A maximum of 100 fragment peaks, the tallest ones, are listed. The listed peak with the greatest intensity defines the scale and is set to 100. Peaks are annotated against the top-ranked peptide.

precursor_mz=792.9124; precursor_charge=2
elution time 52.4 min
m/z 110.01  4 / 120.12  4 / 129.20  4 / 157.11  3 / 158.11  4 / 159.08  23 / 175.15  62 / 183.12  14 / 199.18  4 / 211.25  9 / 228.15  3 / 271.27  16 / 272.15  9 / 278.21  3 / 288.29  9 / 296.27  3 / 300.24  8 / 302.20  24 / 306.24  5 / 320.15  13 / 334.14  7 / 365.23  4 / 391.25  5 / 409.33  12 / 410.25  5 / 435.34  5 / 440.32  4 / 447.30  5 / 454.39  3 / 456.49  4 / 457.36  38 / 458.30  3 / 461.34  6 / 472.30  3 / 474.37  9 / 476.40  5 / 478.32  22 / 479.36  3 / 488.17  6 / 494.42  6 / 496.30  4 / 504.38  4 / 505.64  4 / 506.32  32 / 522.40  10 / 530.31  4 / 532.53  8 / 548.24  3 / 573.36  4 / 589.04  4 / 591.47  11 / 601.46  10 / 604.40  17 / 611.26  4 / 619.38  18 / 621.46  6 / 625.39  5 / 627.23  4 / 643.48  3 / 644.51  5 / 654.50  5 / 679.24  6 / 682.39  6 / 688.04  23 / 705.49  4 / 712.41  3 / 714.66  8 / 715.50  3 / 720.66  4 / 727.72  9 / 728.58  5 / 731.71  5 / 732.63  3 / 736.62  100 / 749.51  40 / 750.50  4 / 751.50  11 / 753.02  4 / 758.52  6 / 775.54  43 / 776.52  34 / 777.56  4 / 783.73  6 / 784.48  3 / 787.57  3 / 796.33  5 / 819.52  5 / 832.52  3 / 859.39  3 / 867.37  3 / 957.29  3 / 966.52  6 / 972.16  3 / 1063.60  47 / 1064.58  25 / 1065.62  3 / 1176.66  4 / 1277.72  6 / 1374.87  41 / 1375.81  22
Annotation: 120.12 immonium F, 157.11 y1-18, 158.11 y1-17, 175.15 y1, 183.12 a2, 211.25 b2, 320.15 y2-18, 409.33 y3 or b4, 478.32 y4-18, 494.42 a5, 496.30 y4, 504.38 b5-18, 522.40 b5, 532.53 y9^2, 591.47 a6, 601.46 b6-18, 619.38 b6, 625.39 y5, 682.39 y6, 688.04 y12^2, 736.62 y13^2, 819.52 y7, 966.52 y8, 1063.60 y9, 1064.58 y9 isotope, 1277.72 y11, 1374.87 y12, 1375.81 y12 isotope
Best hit: LPPTLPFHGESAYR
Probability correct: 99%
Formula: C74H109N19O20; Calculated mass: 1583.8096 Da; Mass error: +0.4 ppm; Explained intensity: 47%; Backbone bonds with an ion: 10 of 13; Protein's organism: Toxoplasma gondii; Observed mass: 1583.810 Da

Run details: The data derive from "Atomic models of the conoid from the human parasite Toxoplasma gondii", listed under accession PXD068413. The material is from Toxoplasma gondii. Digestion: trypsin. Instrument of acquisition: Orbitrap Eclipse. Fragments were measured at unit resolution, so match them within 0.5 m/z.